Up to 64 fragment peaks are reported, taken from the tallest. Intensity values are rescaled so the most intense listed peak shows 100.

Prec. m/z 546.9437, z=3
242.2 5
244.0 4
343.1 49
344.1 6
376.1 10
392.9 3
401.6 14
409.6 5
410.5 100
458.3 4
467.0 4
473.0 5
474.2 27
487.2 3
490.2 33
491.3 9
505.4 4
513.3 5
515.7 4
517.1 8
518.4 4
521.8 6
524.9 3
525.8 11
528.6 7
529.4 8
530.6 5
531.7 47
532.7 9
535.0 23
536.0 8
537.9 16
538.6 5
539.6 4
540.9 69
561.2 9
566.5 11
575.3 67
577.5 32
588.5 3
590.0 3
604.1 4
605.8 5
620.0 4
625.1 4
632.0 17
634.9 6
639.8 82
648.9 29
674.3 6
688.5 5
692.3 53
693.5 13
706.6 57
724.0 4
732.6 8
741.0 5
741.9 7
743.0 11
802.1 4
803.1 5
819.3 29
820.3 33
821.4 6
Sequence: [TMT6plex]-MVDMLQDSFPAR (confidence 0.99)
Molecular formula: C68[13C]4H116N17[15N]O21S2
Theoretical neutral mass: 1637.8108 Da
Precursor mass error: -1.0 ppm
Cleavages seen: 6 of 11
Observed mass: 1637.809 Da
Order not fixed by the main ion series: V2-L5, P10-R12
Ions assigned:
343.1  y(3)+ +PAR
490.2  y(4)+ +F
577.5  y(5)+ +S
692.3  y(6)+ +D
820.3  y(7)+ +Q
410.5  y(7)++
639.8  y(11)++
819.3  b(5)+
474.2  b(6)++ +Q
531.7  b(7)++ +D
648.9  b(9)++ +SF
566.5  b(8)-H2O++
575.3  b(3)+ or b(8)++
540.9  precursor-H2O+++
491.3  y(4)+ M+1
821.4  y(7)+ M+1

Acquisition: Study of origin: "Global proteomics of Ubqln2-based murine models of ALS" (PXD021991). Species listed for the study: Homo sapiens and Mus musculus. Sample details: material: hippocampus; tmt channels: Ubqln2 knockout and wild type littermates mixed; method: TMT10-plex SPS-MS3, Orbitrap Fusion; fraction: 10. Digested with trypsin. Fragmentation was done with CID. Fragment m/z values are accurate only to about 0.5.